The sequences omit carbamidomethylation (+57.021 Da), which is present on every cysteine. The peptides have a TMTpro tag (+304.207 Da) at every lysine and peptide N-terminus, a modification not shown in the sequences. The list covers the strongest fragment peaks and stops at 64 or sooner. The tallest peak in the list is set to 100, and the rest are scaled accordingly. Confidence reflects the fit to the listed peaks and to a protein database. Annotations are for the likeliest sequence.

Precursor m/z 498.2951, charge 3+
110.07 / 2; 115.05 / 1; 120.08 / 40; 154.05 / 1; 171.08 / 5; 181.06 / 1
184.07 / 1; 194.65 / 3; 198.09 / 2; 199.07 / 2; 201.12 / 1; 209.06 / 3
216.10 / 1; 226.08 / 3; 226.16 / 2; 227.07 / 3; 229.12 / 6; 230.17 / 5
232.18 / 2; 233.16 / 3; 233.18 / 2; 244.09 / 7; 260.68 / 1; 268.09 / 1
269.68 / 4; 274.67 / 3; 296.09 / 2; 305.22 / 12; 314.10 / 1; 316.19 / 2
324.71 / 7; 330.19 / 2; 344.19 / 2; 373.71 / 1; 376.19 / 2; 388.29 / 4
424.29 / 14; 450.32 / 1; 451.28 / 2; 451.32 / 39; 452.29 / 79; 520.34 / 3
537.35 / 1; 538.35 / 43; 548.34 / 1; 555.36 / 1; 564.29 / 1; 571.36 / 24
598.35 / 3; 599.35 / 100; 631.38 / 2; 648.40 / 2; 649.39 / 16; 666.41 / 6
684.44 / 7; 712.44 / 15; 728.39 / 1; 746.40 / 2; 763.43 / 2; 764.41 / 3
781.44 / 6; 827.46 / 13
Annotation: {"120.08": "F immonium", "198.09": "int(QS-H2O)", "201.12": "int(ID-CO)", "216.10": "int(QS)", "226.16": "y1++", "229.12": "int(ID)", "244.09": "int(DQ)", "260.68": "y2-H2O++", "269.68": "y2++", "305.22": "intact tag", "324.71": "y3-H2O++", "376.19": "int(FID)", "424.29": "a1", "451.32": "y1", "452.29": "b1", "520.34": "y2-H2O", "538.35": "y2", "571.36": "a2", "599.35": "b2", "648.40": "y3-H2O", "649.39": "y3-NH3", "666.41": "y3", "684.44": "a3", "712.44": "b3", "763.43": "y4-H2O", "764.41": "y4-NH3", "781.44": "y4", "827.46": "b4"}
Rank 1: FFIDQSK
Confidence in the match: almost certain, 99%
PTMs: only the fixed ones
Precursor mass error: +3.5 ppm
Explained intensity: 86%
Order taken from the database: none

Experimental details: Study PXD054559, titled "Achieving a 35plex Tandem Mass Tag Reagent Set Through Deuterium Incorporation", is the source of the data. Species sampled: Homo sapiens. Proteins were digested with trypsin. Method used for fragmentation: HCD.